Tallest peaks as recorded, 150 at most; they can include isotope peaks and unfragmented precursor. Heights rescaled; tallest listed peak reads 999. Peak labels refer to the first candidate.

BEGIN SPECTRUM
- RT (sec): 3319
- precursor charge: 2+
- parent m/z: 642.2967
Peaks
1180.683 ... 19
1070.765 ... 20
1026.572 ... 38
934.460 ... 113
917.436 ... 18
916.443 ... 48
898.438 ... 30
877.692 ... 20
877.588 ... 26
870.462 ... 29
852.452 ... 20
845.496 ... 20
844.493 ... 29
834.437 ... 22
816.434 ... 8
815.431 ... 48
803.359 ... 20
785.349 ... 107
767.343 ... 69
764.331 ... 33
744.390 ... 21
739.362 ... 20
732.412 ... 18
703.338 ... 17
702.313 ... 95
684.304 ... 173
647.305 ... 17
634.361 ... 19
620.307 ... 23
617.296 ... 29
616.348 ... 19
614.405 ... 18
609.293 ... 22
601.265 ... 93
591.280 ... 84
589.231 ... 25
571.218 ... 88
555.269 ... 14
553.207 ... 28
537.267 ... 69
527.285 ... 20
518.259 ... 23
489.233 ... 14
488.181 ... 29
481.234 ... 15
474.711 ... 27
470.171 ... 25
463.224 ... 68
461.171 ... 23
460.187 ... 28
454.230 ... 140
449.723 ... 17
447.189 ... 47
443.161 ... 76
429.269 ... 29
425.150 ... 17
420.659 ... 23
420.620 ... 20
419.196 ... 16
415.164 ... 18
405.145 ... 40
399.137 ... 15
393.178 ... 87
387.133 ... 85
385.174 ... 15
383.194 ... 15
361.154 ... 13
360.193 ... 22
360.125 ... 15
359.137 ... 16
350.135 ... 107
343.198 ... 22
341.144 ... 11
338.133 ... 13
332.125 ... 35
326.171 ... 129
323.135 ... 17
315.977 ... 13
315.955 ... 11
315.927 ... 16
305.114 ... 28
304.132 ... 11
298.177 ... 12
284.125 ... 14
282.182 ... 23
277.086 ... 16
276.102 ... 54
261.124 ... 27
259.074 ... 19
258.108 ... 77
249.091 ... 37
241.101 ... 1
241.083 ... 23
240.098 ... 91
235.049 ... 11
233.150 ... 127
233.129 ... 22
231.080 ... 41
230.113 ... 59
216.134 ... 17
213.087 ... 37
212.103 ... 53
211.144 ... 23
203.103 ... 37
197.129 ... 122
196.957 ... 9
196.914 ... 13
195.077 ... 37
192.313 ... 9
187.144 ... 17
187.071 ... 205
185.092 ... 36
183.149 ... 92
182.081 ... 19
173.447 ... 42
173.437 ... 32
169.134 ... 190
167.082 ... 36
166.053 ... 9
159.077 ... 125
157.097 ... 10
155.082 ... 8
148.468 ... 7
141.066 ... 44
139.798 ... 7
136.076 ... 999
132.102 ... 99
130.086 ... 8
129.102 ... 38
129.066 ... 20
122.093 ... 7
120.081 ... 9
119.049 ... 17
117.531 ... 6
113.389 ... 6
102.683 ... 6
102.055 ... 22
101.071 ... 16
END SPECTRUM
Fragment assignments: 136.076 imm(Y); 187.071 b2+; 454.230 int(PVEQ); 326.171 int(PVE); 233.150 y2+; 159.077 a2+; 934.460 y8+; 785.349 b7-H2O+; 350.135 b3+; 132.102 y1+; 702.313 int(PVEQM[Oxidation]T); 601.265 int(PVEQM[Oxidation]); 387.133 int(EQM[Oxidation]-H2O); 591.280 y5-H2O+; 463.224 y4-H2O+; 916.443 y8-H2O+; 447.189 b4+; 405.145 int(EQM[Oxidation]); 332.125 b3-H2O+; 870.462 y8-CH4SO+; 609.293 y5+; 360.193 int(YPV); 102.055 imm(E); 803.359 b7+; 419.196 a4+; 101.071 imm(Q); 481.234 y4+; 489.233 int(EYPV)
Call: GEYPVEQM[Oxidation]TTI
Assignment confidence: secure, 99%
Mods: oxidation on M8
Molecular formula: C55H86N12O21S
Monoisotopic mass: 1282.5751 Da
Error: +2.9 ppm
Share of listed intensity explained: 47%
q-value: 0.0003
Protein's organism: Homo sapiens
Observed mass: 1282.579 Da
Order not shown by the fragments: G1-E2, V5-E6, M8-T9

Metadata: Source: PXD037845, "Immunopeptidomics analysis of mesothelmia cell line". The origin of the sample is Homo sapiens. Protease digestion: not performed. Acquired on Orbitrap Fusion.